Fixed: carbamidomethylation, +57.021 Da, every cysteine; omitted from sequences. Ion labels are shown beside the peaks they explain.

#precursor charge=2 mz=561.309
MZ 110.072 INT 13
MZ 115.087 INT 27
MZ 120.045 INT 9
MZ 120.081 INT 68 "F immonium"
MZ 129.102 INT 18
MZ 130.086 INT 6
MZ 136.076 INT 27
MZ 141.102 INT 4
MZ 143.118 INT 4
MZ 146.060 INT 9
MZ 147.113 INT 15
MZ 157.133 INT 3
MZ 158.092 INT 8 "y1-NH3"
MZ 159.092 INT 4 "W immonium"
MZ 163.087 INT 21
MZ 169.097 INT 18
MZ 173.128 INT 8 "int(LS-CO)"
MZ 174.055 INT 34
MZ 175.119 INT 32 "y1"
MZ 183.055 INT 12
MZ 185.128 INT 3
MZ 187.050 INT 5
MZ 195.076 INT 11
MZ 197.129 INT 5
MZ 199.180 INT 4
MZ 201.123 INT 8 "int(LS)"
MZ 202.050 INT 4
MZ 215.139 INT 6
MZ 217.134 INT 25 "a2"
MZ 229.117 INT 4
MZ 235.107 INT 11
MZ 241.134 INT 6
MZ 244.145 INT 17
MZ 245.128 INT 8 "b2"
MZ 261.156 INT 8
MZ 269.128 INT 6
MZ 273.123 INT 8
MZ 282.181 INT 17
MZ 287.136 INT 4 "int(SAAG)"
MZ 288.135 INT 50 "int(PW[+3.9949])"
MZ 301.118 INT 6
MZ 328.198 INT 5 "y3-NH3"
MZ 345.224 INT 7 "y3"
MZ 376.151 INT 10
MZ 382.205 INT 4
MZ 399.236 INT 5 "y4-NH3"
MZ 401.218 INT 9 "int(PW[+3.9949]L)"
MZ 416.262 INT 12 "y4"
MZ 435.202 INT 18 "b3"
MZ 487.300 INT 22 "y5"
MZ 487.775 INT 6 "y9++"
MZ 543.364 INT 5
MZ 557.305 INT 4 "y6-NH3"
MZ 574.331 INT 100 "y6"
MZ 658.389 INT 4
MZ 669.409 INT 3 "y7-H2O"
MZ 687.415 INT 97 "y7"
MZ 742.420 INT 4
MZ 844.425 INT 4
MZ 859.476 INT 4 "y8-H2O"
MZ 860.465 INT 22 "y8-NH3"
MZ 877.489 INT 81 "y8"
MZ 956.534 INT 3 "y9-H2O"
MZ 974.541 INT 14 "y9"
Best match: FPW[+3.9949]LSAAGLR
Confidence: 0.90
Modified residues: oxidation to kynurenine on W3 | Molecular formula: C53H80N14O13 | Cleavages seen: 8 of 9 | Order not fixed by the main ion series: G8-L9

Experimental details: The study covers Spodoptera frugiperda and Trichoplusia ni. Experimental condition: strain: Sf21; material: cells; extract: tryptic peptides, high pH reversed-phase prefractionated; method: MaxQuant Andromeda peak list, HCD FTMS. Proteins were proteolysed with trypsin. Where isotope peaks gave a fragment's charge, it was converted to its singly charged m/z.